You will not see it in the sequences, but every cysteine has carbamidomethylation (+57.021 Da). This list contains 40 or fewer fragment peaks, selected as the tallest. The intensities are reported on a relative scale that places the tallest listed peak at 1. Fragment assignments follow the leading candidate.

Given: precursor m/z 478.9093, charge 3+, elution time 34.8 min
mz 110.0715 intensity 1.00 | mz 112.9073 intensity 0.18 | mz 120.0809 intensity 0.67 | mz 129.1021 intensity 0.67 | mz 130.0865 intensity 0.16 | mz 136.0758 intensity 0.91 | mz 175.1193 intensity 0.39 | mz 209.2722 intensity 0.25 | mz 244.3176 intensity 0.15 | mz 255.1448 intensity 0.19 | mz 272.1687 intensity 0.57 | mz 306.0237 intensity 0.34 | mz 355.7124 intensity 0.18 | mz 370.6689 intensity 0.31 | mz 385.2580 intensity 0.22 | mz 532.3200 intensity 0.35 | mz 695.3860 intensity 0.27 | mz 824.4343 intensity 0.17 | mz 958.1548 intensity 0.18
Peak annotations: y(1) 175.1193, y(2) 272.1687, y(3) 385.2580, y(4) 532.3200, y(5) 695.3860, y(6) 824.4343, b(6)++ 370.6689, y(2)-NH3 255.1448, immonium H 110.0715, immonium F 120.0809, immonium Y 136.0758
Candidates, best first:
1. SRHTEEYFLPR (prob. 0.99)
Molecular formula: C64H95N19O19
Calculated mass: 1433.7052 Da
Share of listed intensity explained: 70%
Bonds covered: 6 of 10
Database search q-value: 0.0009
Order not shown by the fragments: S1-E5

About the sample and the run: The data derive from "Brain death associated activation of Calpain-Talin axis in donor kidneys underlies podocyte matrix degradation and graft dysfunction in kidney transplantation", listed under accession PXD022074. Taxon: Homo sapiens. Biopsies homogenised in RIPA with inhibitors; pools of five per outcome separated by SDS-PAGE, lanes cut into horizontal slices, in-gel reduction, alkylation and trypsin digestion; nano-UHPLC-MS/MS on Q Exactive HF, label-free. Recorded for this sample: run type: fraction series; material: kidney cortex biopsy, pooled; fraction: gel slice 10. The proteins had been digested by trypsin. Spectrometer: Q Exactive HF.